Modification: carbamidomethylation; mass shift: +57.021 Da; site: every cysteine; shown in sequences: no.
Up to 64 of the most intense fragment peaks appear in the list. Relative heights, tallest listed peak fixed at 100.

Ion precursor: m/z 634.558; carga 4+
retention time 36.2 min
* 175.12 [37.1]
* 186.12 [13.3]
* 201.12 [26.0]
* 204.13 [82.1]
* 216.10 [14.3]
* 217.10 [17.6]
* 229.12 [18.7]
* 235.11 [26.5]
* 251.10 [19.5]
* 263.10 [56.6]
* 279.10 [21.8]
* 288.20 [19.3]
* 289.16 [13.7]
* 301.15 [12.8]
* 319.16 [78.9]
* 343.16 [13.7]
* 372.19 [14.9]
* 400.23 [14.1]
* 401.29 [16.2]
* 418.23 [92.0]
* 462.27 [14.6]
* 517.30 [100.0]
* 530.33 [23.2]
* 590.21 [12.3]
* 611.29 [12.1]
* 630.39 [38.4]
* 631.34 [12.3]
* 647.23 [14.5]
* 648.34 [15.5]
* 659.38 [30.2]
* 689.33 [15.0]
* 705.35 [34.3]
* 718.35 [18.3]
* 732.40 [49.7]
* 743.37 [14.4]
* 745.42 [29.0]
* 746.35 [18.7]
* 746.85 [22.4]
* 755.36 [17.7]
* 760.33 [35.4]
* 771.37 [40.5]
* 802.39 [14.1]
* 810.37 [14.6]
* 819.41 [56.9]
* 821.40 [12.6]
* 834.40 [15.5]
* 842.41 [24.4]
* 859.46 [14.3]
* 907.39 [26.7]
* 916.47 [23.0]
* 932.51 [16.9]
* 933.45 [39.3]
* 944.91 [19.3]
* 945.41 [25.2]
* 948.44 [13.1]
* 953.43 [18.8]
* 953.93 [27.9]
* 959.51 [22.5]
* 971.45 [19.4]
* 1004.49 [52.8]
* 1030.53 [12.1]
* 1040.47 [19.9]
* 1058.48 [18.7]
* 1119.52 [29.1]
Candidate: YDSSHGIFKGEVGNQGNDLVVN[+0.9840]GK (prob. 0.99)
PTMs: deamidation on N22; Formula: C109H167N31O39; Calculated monoisotopic mass: 2534.2037 Da; Intensity explained: 46%; Backbone bonds with an ion: 15 of 23; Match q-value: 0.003; Organism: Gibberella zeae; Neutral mass: 2534.203 Da; Residues whose order the peaks leave open: Y1-D2, S3-H5, G6-I7, K9-E11, V12-G13, G23-K24
Peak identities: y2-H2O at 186.12; y2 at 204.13; a2 at 251.10; b2 at 279.10; y3-H2O at 301.15; y3 at 319.16; int(NDL) at 343.16; y4 at 418.23; y5 at 517.30; b5 at 590.21; b11 2+ at 611.29; y6 at 630.39; b13 2+ at 689.33; y7 at 745.42; b14 2+ at 746.35; b14 2+ M+1 at 746.85; b7 at 760.33; b15 2+ at 810.37; y8 at 859.46; b8 at 907.39; y9 at 916.47; b18-NH3 2+ at 944.91; b18-NH3 2+ M+1 at 945.41; b18 2+ at 953.43; b18 2+ M+1 at 953.93

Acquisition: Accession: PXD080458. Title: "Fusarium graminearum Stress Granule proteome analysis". The sample derives from Fusarium graminearum. Sample conditions: extract: stress granule-enriched fraction. Proteolysis was carried out with trypsin. Recorded on Q Exactive.